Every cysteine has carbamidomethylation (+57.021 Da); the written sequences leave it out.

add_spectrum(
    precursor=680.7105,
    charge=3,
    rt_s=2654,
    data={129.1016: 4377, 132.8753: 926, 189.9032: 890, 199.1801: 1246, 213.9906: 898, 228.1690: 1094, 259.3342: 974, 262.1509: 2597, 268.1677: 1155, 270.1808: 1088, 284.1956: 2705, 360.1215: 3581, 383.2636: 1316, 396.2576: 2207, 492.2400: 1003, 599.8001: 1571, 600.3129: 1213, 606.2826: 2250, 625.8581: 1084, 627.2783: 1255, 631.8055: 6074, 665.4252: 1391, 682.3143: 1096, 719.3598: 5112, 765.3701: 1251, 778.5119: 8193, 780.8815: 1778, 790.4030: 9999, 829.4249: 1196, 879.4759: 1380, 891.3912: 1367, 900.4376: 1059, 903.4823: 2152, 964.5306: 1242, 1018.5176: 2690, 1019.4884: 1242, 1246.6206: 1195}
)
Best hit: IGIVKPGIPM(+15.99)DIALNTESR (firm, 99%)
Formula: C89H154N24O28S; Theoretical neutral mass: 2039.1085 Da; Precursor mass error: +0.6 ppm; Protein match: Hypoxia up-regulated protein 1 (CELE_T24H7.2, Q22758); Residues: 38-56; Species: Caenorhabditis elegans; Order not fixed by the main ion series: I1-I3, P6-G7, P9-M10, T16-E17, S18-R19
Fragment ions: {"228.1690": "int(VK)", "262.1509": "y2", "270.1808": "int(GIV)", "284.1956": "b3", "360.1215": "int(PM(+15.99)D)", "383.2636": "b4", "396.2576": "int(KPGI)", "492.2400": "y4", "599.8001": "y11-CH4SO++", "606.2826": "y5", "625.8581": "b12++", "627.2783": "int(PGIPM(+15.99)D)", "631.8055": "y11++", "665.4252": "b7", "719.3598": "y6", "765.3701": "y14++", "778.5119": "b8", "790.4030": "y7", "829.4249": "y15++", "903.4823": "y8", "1018.5176": "y9"}

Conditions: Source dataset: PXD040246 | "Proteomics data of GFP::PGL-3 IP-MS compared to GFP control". Taxonomy: Caenorhabditis elegans. Sample conditions: material: embryos; treatment: heat stress (26 °C); extract: GFP-Trap immunoprecipitation. The protease used was trypsin. How were the spectra acquired? On Orbitrap Exploris 480, using HCD.